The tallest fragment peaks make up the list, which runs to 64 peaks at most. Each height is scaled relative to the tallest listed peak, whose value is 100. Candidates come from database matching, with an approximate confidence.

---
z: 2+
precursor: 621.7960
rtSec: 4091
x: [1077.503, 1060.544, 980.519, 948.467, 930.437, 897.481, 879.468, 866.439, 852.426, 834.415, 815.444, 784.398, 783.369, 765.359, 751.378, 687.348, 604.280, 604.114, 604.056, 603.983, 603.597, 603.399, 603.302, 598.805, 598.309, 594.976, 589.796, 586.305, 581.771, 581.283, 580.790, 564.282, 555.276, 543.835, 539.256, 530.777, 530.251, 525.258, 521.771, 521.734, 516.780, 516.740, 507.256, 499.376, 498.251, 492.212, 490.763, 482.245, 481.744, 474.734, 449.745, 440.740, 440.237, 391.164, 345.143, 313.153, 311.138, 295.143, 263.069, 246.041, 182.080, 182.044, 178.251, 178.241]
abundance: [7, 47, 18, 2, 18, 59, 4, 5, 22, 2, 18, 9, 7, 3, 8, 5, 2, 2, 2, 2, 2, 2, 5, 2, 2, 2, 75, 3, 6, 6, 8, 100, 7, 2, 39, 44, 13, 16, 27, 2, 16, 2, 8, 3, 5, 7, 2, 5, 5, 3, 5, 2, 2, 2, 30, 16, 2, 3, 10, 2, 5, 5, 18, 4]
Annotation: y2 +FF (313.15) | y5 +KYF (751.38) | y6 +T (852.43) | y7 +K (980.52) | y7(2+) (490.76) | y8(2+) +M(ox) (564.28) | b2 +DM(ox) (263.07) | b3 +K (391.16) | b4 +T (492.21) | b6 +KY (783.37) | b7 +F (930.44) | b8 +F (1077.50) | b8(2+) (539.26) | y2-H2O (295.14) | y6-H2O (834.42) | y8-H2O(2+) (555.28) | b6-H2O (765.36) | b7-CH4SO (866.44) | b8-H2O(2+) (530.25) | parent-CH4SO(2+) (589.80) | int(KYFF) (586.31)
Rank 1: DM(ox)KTKYFFF (firm)
Mass error: -1.3 ppm
Share of listed intensity explained: 48%
Protein match: Signal peptidase complex subunit 3 (SPCS3, P61009)
Position in protein: 122-130
Taxon: Homo sapiens

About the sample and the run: The sample originates from Homo sapiens. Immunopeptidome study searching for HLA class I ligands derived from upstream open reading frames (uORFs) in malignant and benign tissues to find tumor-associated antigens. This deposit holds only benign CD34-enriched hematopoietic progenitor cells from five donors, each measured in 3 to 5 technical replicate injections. Sample details: material: CD34-enriched hematopoietic progenitor cells from mobilized blood; clinical group: benign (no hematological malignancy); extract: HLA class I peptides (W6/32 immunoaffinity); method: nano-LC-MS/MS, Orbitrap Fusion Lumos, CID, positive. The workflow contained no protease digestion step. Precursor fragmentation: CID.